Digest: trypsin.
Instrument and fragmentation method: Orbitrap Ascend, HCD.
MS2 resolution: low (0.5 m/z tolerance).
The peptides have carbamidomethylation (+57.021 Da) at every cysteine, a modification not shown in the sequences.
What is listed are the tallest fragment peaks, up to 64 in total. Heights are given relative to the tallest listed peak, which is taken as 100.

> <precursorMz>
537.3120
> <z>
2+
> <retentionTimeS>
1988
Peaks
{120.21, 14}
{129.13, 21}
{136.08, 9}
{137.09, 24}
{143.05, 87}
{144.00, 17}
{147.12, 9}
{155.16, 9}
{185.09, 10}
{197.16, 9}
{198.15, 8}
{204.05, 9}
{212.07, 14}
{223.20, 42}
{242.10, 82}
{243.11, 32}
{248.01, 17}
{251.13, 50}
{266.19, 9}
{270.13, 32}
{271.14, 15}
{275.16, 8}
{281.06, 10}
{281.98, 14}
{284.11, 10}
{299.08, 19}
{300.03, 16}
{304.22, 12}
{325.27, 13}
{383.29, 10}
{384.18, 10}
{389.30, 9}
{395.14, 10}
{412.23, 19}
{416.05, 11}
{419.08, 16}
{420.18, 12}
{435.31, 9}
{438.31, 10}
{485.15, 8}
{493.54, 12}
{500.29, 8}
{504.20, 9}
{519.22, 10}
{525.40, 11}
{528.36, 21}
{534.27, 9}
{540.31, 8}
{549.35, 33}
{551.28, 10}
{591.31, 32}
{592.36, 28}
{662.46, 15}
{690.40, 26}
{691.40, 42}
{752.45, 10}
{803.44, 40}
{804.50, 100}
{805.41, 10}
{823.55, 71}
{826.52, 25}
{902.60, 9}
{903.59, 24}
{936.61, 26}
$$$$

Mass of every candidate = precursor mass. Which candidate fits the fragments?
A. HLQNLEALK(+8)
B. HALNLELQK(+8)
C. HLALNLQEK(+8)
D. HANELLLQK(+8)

The answer is C, HLALNLQEK(+8). Matched b and y ion counts: 6 for A, 6 for B, 12 for C and 2 for D.

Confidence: 99%
Fragment matches: y1+ (155.16) | a2+ (223.20) | b2+ (251.13) | y2-H2O+ (266.19) | y2+ (284.11) | b3-H2O+ (304.22) | y3+ (412.23) | b4+ (435.31) | y4+ (525.40) | prec-H2O++ (528.36) | b5+ (549.35) | b6+ (662.46) | y6+ (752.45) | y7+ (823.55) | y8+ (936.61)